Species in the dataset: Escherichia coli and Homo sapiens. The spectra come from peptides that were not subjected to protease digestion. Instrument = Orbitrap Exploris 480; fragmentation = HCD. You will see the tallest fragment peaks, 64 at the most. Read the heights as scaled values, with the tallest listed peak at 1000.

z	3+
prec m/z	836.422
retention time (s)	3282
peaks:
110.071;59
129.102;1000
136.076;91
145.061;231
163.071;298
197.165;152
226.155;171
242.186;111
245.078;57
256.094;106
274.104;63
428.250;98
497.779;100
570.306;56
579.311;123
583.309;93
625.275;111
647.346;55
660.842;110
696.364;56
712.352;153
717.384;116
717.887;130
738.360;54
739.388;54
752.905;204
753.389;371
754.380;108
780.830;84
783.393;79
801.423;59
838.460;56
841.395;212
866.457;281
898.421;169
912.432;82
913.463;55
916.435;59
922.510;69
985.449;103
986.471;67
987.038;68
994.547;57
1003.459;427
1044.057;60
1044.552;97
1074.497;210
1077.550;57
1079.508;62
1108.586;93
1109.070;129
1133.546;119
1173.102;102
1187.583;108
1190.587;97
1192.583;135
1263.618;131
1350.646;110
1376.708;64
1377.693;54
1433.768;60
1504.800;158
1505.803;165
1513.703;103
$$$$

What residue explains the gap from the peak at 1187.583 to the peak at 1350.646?
Subtraction gives 163.063, which matches the residue mass of tyrosine (Y) (163.063).

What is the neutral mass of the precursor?
Multiplying (m/z − 1.00728) by 3 gives a neutral mass of 2506.244 Da.

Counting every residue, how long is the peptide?
Its length is 22 residues.

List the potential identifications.
KIADMGHLKYYLAPKIEDEEGS
Assignment confidence: 99%

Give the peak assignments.
110.071 (imm. H); 136.076 (imm. Y); 145.061 (y(2)-H2O); 163.071 (y(2)); 226.155 (int(PK)); 242.186 (b(2)); 245.078 (int(ED)); 274.104 (y(3)-H2O); 428.250 (b(4)); 497.779 (b(9)++); 570.306 (b(10)-H2O++); 579.311 (b(10)++); 583.309 (int(PKIED)); 660.842 (b(11)++); 712.352 (int(PKIEDE)); 717.384 (b(12)++); 717.887 (b(12)++ 13C); 752.905 (b(13)++); 801.423 (b(14)++); 838.460 (a(8)); 866.457 (b(8)); 985.449 (y(9)-H2O); 994.547 (b(9)); 1003.459 (y(9)); 1044.057 (b(18)++); 1044.552 (b(18)++ 13C); 1074.497 (y(10)); 1108.586 (b(19)++); 1133.546 (y(20)++); 1173.102 (b(20)++); 1187.583 (y(11)); 1350.646 (y(12)); 1433.768 (b(12)); 1504.800 (b(13)); 1505.803 (b(13) 13C); 1513.703 (y(13))